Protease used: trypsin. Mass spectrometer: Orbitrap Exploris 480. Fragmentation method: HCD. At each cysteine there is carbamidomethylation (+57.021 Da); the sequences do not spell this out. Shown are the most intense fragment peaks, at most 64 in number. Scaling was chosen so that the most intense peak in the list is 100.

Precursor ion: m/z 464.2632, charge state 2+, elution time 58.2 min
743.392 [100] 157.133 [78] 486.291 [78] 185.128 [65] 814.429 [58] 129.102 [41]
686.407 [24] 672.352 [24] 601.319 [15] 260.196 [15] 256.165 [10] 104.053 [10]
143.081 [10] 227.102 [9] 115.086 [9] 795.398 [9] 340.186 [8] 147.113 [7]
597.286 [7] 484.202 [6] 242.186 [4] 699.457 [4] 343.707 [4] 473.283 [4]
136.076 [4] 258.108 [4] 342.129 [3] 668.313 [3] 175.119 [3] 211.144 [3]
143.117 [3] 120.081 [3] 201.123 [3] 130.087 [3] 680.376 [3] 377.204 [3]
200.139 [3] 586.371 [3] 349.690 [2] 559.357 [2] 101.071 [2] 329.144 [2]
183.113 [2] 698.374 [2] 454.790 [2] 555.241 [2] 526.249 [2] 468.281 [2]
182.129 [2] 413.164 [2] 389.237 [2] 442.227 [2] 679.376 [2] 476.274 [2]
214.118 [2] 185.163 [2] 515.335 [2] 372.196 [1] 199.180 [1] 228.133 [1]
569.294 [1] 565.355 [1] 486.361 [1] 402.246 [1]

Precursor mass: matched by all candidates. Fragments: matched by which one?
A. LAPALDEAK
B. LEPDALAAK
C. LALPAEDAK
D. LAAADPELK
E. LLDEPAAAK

Final answer: D, LAAADPELK. In terms of matched b and y ions, the counts are 5 for A, 4 for B, 5 for C, 12 for D and 2 for E.

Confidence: 99%
Fragment assignments: internal AA-CO (115.086); y1-H2O (129.102); y1-NH3 (130.087); internal AA (143.081); y1 (147.113); a2 (157.133); b2 (185.128); internal AAA (214.118); internal PE (227.102); y2-H2O (242.186); b3 (256.165); internal AAD (258.108); y2 (260.196); internal AAAD (329.144); internal PEL (340.186); internal DPE (342.129); y7²⁺ (372.196); y3 (389.237); internal ADPE (413.164); b5 (442.227); y4-H2O (468.281); y4 (486.291); y5 (601.319); y6 (672.352); y7 (743.392); y8 (814.429)